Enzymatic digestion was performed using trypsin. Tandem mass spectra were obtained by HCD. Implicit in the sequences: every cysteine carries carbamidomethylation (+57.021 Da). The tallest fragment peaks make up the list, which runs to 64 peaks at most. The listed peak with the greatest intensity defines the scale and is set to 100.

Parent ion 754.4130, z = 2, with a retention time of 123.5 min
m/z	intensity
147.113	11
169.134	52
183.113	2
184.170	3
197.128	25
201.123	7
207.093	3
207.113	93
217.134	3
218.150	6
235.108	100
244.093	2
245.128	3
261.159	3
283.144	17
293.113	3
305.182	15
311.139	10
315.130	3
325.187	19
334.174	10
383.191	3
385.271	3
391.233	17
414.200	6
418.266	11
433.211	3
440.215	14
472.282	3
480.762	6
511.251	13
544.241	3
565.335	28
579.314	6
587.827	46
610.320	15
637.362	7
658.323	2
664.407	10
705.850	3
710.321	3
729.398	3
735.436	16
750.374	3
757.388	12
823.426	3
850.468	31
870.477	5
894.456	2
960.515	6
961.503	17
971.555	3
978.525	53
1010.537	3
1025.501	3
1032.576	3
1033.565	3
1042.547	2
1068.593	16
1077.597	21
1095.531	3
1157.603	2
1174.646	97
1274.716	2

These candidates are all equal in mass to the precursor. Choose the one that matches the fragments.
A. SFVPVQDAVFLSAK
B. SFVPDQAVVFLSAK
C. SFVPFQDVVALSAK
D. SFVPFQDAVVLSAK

A, sequence SFVPVQDAVFLSAK.

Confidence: high
Marked peaks: 235.108 is b_2; 1174.646 is y_11; 207.113 is a_2; 978.525 is y_9; 169.134 is internal VP-CO; 587.827 is y_11++; 850.468 is y_8; 565.335 is y_5; 197.128 is internal VP; 1077.597 is y_10; 325.187 is internal PVQ; 961.503 is y_9-NH3; 735.436 is y_7; 305.182 is y_3; 610.320 is internal PVQDAV; 440.215 is internal PVQD; 511.251 is internal PVQDA; 418.266 is y_4; 147.113 is y_1; 334.174 is b_3; 664.407 is y_6; 201.123 is y_2-NH3; 637.362 is y_12++; 480.762 is y_9-H2O++; 218.150 is y_2; 414.200 is internal VQDA; 579.314 is y_11-NH3++; 960.515 is y_9-H2O; 261.159 is internal FL; 433.211 is internal DAVF; 315.130 is internal QDA; 244.093 is internal QD